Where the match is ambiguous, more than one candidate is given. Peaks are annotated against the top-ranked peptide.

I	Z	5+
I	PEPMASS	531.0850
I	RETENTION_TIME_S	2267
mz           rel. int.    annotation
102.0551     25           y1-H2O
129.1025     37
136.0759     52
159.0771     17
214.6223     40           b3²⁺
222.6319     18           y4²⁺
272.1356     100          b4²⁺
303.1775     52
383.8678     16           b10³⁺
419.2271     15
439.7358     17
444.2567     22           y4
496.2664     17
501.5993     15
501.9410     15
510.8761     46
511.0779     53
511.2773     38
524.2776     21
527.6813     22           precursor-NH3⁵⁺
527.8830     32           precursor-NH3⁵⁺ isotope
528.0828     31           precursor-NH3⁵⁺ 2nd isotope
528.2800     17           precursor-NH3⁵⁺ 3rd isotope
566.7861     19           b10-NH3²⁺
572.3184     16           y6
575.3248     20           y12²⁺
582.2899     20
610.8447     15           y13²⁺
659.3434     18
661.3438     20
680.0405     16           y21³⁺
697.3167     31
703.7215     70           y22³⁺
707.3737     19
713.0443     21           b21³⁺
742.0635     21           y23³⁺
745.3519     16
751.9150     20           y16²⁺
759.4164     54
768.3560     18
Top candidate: RRDDAPRPGQPGQAPRPAGVGAPART
Assignment confidence: probable, 90%
Also possible: none
Modifications: none | Chemical formula: C110H183N43O34 | Intensity explained: 48% | Residues whose order the peaks leave open: R1-D3, P6-Q10, P11-Q13, P15-V20, P23-T26

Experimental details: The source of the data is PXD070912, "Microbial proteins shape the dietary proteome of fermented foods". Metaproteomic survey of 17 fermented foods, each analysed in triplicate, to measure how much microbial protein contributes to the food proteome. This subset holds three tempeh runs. The sample: material: tempeh; extract: SDS lysate, S-Trap tryptic peptides. The digest was prepared with trypsin. Measured on Orbitrap Exploris 480 (HCD).